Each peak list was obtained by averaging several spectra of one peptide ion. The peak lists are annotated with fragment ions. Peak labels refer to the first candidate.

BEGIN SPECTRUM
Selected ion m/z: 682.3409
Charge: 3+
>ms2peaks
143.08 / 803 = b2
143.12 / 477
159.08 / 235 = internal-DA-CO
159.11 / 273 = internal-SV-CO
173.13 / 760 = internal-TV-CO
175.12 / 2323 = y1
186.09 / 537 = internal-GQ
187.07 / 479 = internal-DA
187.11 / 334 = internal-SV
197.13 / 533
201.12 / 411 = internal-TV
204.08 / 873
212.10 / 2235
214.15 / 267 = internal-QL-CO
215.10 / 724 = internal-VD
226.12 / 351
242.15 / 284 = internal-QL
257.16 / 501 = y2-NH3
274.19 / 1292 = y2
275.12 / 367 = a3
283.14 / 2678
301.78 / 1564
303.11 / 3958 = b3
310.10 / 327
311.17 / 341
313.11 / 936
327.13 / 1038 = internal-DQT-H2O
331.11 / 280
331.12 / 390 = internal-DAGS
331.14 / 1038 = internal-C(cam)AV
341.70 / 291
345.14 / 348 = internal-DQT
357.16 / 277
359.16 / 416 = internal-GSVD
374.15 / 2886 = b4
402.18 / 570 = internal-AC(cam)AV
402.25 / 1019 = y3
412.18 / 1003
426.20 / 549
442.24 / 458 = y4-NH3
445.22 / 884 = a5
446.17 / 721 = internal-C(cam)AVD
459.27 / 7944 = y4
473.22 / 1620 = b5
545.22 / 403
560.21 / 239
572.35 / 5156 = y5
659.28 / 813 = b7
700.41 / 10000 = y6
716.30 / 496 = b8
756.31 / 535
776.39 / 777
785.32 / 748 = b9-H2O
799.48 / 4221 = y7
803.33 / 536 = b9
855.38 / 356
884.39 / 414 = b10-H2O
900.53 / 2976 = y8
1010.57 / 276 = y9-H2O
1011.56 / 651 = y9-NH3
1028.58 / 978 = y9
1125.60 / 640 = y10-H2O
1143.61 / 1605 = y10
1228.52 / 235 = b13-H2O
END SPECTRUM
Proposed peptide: AAC(cam)AVDAGSVDQTVQLGQVR - 0.99
Mods: carbamidomethylation on C3 | Chemical formula: C83H141N27O31S | Calculated monoisotopic mass: 2044.0008 Da | Share of listed intensity explained: 81%

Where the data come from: organism=Escherichia coli. Fragmentation was carried out by HCD.